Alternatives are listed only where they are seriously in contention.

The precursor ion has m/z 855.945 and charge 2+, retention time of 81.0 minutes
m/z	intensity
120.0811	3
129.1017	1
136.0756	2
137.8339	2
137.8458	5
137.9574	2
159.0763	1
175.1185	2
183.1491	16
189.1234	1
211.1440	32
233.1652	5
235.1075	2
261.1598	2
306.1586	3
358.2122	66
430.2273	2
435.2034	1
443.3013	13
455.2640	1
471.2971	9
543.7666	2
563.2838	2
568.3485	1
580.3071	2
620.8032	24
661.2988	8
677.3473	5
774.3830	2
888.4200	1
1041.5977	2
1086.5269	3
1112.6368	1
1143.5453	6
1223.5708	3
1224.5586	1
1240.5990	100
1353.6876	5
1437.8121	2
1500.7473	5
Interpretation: unknown

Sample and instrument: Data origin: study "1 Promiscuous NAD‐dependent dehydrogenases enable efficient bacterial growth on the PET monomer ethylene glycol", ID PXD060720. Sampled organism(s): Paracoccus denitrificans SD1. The digest was prepared with trypsin. Fragmentation: HCD; instrument: Orbitrap Exploris 480.